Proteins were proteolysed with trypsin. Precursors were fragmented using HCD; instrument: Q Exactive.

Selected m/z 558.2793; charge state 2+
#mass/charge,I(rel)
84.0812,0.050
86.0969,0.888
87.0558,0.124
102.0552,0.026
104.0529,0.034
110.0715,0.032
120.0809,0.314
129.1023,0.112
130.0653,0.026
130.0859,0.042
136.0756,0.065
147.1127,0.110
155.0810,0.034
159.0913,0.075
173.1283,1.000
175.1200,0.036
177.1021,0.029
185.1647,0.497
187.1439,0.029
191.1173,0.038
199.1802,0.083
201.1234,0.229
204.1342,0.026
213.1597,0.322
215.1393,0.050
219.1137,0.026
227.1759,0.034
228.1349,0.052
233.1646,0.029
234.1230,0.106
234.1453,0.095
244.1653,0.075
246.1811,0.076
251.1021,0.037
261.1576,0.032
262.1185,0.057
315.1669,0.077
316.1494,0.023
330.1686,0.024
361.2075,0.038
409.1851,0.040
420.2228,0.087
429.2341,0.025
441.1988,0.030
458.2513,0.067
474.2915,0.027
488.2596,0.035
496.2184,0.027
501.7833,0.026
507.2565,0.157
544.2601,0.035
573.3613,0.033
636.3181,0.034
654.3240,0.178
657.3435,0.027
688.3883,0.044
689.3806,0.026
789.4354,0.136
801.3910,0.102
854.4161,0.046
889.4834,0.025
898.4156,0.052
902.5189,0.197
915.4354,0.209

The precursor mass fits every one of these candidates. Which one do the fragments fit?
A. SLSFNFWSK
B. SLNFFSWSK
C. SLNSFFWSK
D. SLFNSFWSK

Answer: B

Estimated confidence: almost certain
Identified fragments: 173.13 [a2], 86.10 [imm(L/I)], 120.08 [imm(F)], 201.12 [b2], 915.44 [y7], 654.32 [y5], 507.26 [y4], 87.06 [imm(N)], 129.10 [y1-H2O], 147.11 [y1], 234.12 [int. NF-CO], 801.39 [y6], 234.15 [y2], 420.22 [y3], 315.17 [b3], 159.09 [imm(W)], 262.12 [int. NF], 898.42 [y7-NH3], 228.13 [int. LN], 84.08 [imm(K-NH3)], 130.09 [y1-NH3], 409.19 [int. NFF], 636.32 [y5-H2O], 496.22 [int. NFFS]
Apparently also in the isolation window: IVITDVLDVK/2 at m/z 557.84, with 213.16 [b2], 246.18 [y2], 361.21 [y3], 474.29 [y4], 573.36 [y5], 688.39 [y6], 789.44 [y7], 902.52 [y8]